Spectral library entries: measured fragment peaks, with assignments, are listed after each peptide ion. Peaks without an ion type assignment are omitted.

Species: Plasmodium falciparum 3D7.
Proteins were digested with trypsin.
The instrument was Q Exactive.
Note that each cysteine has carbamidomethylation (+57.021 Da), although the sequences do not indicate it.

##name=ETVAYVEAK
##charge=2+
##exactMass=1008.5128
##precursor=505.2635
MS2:
(779.427, 35) = y7, (680.359, 100) = y6, (609.325, 77) = y5, (463.218, 12) = internal AYVE, (446.261, 55) = y4, (392.183, 5) = internal YVE
(383.191, 30) = b4-H2O, (347.192, 26) = y3, (334.176, 10) = internal VAY, (329.181, 32) = y3-H2O, (312.155, 37) = b3-H2O, (300.155, 6) = internal VEA
(263.139, 7) = internal YV, (235.145, 7) = internal YV-CO, (235.108, 9) = internal AY, (231.097, 9) = b2, (229.118, 7) = internal VE, (218.150, 45) = y2
(213.087, 24) = b2-H2O, (207.112, 9) = internal AY-CO, (203.102, 11) = a2, (201.124, 6) = y2-NH3, (200.139, 5) = y2-H2O, (147.113, 13) = y1
(136.076, 21) = imm. Y, (130.086, 7) = y1-NH3, (129.102, 14) = y1-H2O
Match confidence: 0.99